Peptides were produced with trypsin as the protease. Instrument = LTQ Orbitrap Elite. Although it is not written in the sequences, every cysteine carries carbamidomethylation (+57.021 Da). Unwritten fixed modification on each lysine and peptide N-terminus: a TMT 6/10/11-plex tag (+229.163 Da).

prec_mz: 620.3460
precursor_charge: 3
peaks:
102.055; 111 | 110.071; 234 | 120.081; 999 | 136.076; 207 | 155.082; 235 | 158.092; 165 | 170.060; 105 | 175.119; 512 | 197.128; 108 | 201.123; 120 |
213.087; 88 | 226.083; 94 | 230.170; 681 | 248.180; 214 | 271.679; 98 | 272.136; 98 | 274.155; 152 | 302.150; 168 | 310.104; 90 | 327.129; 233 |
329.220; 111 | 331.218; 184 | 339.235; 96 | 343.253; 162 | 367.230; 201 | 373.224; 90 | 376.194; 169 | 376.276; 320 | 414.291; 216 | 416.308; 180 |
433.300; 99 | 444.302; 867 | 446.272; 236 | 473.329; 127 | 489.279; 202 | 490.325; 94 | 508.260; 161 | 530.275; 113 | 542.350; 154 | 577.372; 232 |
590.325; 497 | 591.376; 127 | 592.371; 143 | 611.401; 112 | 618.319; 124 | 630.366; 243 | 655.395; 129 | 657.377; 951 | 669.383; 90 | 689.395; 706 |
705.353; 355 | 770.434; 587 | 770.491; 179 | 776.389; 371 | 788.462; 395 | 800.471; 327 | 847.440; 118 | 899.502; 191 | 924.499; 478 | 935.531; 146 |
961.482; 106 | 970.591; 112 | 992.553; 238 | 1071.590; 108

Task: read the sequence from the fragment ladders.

The neutral mass calculated from the precursor m/z 620.3460 and charge 3+ is 1858.016 Da.

Take water plus a proton (19.018) as the start and read the y series from the C-terminus:
y1 175.119: +156.101 = R
y3 376.194: +201.075 = a gap that may be N + S (this step gives no order)
y4 489.279: +113.085 = L/I
y5 590.325: +101.046 = T
y6 689.395: +99.070 = V
y7 788.462: +99.067 = V
y8 935.531: +147.069 = F
y9 992.553: +57.022 = G
MH+ minus the last y ion: 866.47 = residues not identified by this step

b ions read from the N-terminal end; the starting point is a proton (1.007):
b1 331.218: +330.211 = T with the terminal +229.16
b2 444.302: +113.084 = L/I
b4 655.395: +211.093 = a gap that may be N + P (this step gives no order)
b ion 924.499: +269.104 = residues not identified by this step

Across the two ladders, b 655.395 to the complement of y 992.553: 212.08 = a gap that may be D + P (this step gives no order)

That gives TL[211.093 Da][212.08 Da]GFVVTL[201.075 Da]R; these steps do not settle the rest. Mass does not tell L from I, so L stands for either.

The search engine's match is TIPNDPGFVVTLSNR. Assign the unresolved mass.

211.093 Da is PN, whose residues add up to 211.096.
212.08 Da is DP, whose residues add up to 212.080.
201.075 Da is SN, whose residues add up to 201.075.
Peptide mass: 1858.015 Da (calculated).

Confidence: 99%
Matched peaks: {"F immonium": 120.081, "int. PG": 155.082, "y1-NH3": 158.092, "y1": 175.119, "int. VT": 201.123, "int. DP": 213.087, "cleaved tag": 230.170, "y2-NH3": 272.136, "int. PGF": 302.150, "int. PND": 327.129, "b1": 331.218, "y3": 376.194, "a2": 416.308, "b2": 444.302, "y4": 489.279, "y5": 590.325, "b4": 655.395, "y6": 689.395, "y7": 788.462, "b7": 924.499, "y8": 935.531, "y9": 992.553, "y10-H2O": 1071.590}